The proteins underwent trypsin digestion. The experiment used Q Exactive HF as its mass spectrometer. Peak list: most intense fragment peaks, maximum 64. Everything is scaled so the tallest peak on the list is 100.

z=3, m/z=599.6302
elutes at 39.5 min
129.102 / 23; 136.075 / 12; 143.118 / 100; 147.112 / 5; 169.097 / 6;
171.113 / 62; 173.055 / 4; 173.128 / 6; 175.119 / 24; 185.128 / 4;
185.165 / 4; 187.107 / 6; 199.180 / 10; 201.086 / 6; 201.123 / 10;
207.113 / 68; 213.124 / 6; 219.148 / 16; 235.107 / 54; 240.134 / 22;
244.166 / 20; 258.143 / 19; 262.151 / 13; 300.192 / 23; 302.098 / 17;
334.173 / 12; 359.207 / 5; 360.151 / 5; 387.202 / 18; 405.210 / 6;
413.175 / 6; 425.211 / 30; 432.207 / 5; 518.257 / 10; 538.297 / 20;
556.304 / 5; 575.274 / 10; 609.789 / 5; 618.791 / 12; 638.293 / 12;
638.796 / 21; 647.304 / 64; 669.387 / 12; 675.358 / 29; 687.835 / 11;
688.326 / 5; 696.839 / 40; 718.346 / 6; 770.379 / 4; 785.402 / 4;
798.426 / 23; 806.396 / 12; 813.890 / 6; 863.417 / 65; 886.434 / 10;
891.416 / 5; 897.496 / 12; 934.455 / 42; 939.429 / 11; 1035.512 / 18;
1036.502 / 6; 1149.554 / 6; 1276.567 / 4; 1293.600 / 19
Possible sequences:
1) AVSFVGSNTAGM(ox)HIYAR	0.65
2) AVSFVGSNTAGMH(ox)IYAR	0.35
These differ only in where the modification sits.
Assigned peaks (first sequence): immonium Y at 136.075, a2 at 143.118, VS-18 internal at 169.097, b2 at 171.113, y1 at 175.119, VS internal at 187.107, SF-28 internal at 207.113, SF internal at 235.107, b3-18 at 240.134, b3 at 258.143, VSF internal at 334.173, GSNT internal at 360.151, b4-18 at 387.202, b4 at 405.210, y7^2 at 432.207, y9^2 at 518.257, y10^2 at 575.274, y11-18^2 at 609.789, y11^2 at 618.791, b13^2 at 638.293, y12-17^2 at 638.796, y12^2 at 647.304, y13-18^2 at 687.835, y13-17^2 at 688.326, y13^2 at 696.839, y14^2 at 770.379, y6 at 806.396, y15^2 at 813.890, b9 at 863.417, b10 at 934.455, y9 at 1035.512, y10 at 1149.554, y12-17 at 1276.567, y12 at 1293.600